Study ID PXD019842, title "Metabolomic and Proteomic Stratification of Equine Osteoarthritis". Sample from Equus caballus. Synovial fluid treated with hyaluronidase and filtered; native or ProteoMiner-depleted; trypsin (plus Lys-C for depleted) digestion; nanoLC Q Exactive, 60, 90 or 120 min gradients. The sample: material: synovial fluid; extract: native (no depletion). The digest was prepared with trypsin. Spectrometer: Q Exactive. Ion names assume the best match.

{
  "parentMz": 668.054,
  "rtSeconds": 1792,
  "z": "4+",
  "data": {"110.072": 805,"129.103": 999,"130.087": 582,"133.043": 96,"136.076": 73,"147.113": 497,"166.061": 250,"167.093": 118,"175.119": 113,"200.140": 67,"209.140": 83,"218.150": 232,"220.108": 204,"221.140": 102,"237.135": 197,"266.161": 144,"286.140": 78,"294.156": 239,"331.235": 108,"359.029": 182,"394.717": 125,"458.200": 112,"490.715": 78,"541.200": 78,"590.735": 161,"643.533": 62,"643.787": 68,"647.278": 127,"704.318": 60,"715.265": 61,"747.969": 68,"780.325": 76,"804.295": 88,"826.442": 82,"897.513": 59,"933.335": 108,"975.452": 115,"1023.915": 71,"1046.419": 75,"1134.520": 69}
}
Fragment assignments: 147.113 [y1] | 218.150 [y2] | 331.235 [y3] | 394.717 [y7 2+] | 1134.520 [y10] | 237.135 [b2] | 590.735 [b9 2+] | 647.278 [b10 2+] | 780.325 [b19 3+] | 129.103 [y1-H2O] | 130.087 [y1-NH3] | 200.140 [y2-H2O] | 209.140 [a2] | 266.161 [internal-HK] | 286.140 [internal-GDL] | 458.200 [internal-ADDR] | 110.072 [H immonium] | 133.043 [C(cam) immonium]
Hits:
* VHKEC[Carbamidomethyl]C[Carbamidomethyl]H[Carbamidomethyl]GDLLEC[Carbamidomethyl]ADDRADLAK	15%
* VHK[Carbamidomethyl]EC[Carbamidomethyl]C[Carbamidomethyl]HGDLLEC[Carbamidomethyl]ADDRADLAK	5%
Neutral mass: 2668.187 Da